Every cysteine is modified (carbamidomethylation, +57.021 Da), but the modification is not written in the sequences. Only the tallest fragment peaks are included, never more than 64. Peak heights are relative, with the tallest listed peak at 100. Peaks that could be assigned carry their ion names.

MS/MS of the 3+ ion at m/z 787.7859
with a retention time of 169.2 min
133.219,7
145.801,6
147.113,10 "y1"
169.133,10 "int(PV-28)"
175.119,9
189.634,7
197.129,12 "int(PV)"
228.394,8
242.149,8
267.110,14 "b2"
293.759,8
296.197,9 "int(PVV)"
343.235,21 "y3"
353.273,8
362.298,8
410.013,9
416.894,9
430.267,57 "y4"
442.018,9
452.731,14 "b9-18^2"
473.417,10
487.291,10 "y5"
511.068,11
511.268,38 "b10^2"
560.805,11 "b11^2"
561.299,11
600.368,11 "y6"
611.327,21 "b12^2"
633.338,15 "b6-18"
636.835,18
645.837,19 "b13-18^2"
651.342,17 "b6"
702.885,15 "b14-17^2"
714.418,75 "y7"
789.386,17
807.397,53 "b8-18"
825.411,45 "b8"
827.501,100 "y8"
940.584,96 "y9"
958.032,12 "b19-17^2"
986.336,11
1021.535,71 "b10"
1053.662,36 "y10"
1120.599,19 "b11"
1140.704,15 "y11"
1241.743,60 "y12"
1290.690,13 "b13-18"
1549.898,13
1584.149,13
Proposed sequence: HQ[Deamidated]LASISSPVVTSLLINLGSPVK (secure)
Calculated monoisotopic mass: 2360.3315 Da; Error: +1.8 ppm; Explained intensity: 82%; Backbone bonds with an ion: 15 of 22; Protein match: HEAT repeat-containing protein 1 (HEATR1, Q9H583); Residues: 910-932; Species: Homo sapiens

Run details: Organism: Homo sapiens. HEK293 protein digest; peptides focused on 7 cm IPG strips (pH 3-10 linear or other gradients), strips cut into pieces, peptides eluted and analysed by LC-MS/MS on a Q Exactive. Protease: trypsin. Method used for fragmentation: HCD.